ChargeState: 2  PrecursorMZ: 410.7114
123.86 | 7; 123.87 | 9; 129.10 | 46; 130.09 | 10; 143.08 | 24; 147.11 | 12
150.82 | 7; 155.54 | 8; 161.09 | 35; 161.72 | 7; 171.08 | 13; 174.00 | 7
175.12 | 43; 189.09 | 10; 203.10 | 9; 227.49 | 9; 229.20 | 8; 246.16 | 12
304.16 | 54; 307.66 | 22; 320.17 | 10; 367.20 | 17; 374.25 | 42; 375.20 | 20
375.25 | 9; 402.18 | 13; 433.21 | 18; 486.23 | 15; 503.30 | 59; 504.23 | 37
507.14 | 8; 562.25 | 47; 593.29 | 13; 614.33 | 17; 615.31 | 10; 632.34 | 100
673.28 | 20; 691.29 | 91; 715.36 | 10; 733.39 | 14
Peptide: STEEARK 0.98
Molecular formula: C32H57N11O14
Calculated mass: 819.4086 Da
Precursor mass error: -0.5 ppm
Matched intensity: 46%
Bonds covered: 5 of 6
Protein match: Glucose-6-phosphate isomerase (GPI, P06744)
Species: Homo sapiens
Residues whose order the peaks leave open: A5-R6
Labelled peaks:
ion	m/z
y1-H2O	129.10
y1-NH3	130.09
y1	147.11
a2	161.09
b2-H2O	171.08
b2	189.09
y5-H2O++	307.66
y6++	367.20
y3	374.25
internal EEAR	486.23
y4	503.30
y5-H2O	614.33
y5-NH3	615.31
y5	632.34
y6	733.39

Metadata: Species of origin: Homo sapiens. The digest was prepared with trypsin. Acquisition details: instrument Orbitrap Fusion, fragmentation HCD.